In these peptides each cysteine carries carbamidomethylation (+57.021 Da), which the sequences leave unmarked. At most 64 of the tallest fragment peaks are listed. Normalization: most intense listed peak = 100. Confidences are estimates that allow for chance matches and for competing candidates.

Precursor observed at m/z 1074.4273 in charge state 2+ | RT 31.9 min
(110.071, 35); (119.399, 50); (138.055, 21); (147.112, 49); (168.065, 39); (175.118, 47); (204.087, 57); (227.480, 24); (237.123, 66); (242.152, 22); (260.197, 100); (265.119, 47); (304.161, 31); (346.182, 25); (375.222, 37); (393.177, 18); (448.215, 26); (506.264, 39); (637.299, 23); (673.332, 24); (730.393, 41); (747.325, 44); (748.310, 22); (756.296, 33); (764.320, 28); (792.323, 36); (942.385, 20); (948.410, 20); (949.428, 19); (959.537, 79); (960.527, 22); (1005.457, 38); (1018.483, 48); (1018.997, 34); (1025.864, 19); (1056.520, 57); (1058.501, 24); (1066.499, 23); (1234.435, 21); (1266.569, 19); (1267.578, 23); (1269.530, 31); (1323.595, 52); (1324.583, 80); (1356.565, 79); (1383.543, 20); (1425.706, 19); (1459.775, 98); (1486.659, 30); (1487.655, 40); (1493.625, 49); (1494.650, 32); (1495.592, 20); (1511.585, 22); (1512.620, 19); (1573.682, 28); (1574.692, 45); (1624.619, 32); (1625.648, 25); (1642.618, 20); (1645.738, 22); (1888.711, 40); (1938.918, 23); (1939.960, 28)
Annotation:
- 147.112: y1 +K
- 260.197: y2 +I
- 375.222: y3 +D
- 506.264: y4 +M
- 637.299: y5 +M
- 1269.530: y10
- 1356.565: y11 +S
- 1493.625: y12 +H
- 747.325: y12 2+
- 942.385: y16 2+
- 265.119: b2 +TY
- 393.177: b4 +AG
- 792.323: b7 +MMH
- 1511.585: b13
- 756.296: b13 2+
- 1642.618: b14 +M
- 1888.711: b16 +MD
- 1005.457: y8-NH3
- 1624.619: b14-H2O
- 237.123: a2
- 764.320: a7
- 110.071: Imm-H
Proposed peptide: TYAGMMHSSCQQEMMDIK (confidence 90%)
Modified residues: only the fixed ones; Precursor error: -9.9 ppm; Intensity explained: 39%; Order not fixed by the main ion series: T1-Y2, A3-G4, S9-E13

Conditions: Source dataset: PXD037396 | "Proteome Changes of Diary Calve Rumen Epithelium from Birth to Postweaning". The biological material was derived from Bos taurus. Sample conditions: strain: Holstein; material: rumen epithelium. Peptides were produced with trypsin as the protease. The fragmentation method was HCD, and the measurements were made on Q Exactive HF.